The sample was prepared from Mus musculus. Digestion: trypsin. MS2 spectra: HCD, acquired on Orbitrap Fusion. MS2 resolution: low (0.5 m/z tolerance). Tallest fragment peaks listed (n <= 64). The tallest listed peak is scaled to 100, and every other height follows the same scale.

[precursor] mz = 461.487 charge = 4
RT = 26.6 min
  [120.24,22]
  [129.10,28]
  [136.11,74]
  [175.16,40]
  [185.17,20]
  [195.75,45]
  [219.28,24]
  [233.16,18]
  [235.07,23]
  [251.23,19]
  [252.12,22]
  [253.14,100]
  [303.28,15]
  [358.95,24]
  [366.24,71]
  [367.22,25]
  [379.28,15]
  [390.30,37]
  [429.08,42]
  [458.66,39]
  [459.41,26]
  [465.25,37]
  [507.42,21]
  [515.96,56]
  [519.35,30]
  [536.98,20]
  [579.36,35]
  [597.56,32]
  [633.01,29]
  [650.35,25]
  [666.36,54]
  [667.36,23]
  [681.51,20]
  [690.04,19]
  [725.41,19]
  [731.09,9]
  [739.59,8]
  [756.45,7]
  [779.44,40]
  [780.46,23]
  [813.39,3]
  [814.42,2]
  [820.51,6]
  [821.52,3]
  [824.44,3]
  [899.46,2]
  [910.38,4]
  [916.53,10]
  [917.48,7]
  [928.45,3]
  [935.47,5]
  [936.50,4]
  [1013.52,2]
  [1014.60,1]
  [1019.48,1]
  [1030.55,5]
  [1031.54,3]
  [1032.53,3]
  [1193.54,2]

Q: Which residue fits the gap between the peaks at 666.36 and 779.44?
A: gap=113.08; residue=leucine or isoleucine (L/I); residue mass=113.08

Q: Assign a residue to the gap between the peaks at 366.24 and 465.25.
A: The gap amounts to 99.01; the matching residue is valine (V) at residue mass 99.07.

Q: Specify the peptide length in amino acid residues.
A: Residue count: 15.

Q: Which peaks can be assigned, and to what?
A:
175.16: y(1)+
303.28: y(2)+
390.30: y(3)+
195.75: y(3)++
519.35: y(4)+
666.36: y(5)+
779.44: y(6)+
916.53: y(7)+
458.66: y(7)++
1030.55: y(8)+
515.96: y(8)++
1193.54: y(9)+
597.56: y(9)++
633.01: y(10)++
690.04: y(11)++
739.59: y(12)++
253.14: b(2)+
366.24: b(3)+
465.25: b(4)+
233.16: b(4)++
579.36: b(5)+
650.35: b(6)+
813.39: b(7)+
1013.52: y(8)-NH3+
235.07: b(2)-H2O+
910.38: b(8)-NH3+
120.24: imm(F)
136.11: imm(Y)
367.22: b(3)+ 13C
667.36: y(5)+ 13C
780.46: y(6)+ 13C
917.48: y(7)+ 13C
1014.60: y(8)-NH3+ 13C
1031.54: y(8)+ 13C

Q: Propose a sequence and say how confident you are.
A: DHLVNAYNHLFESKR - 99%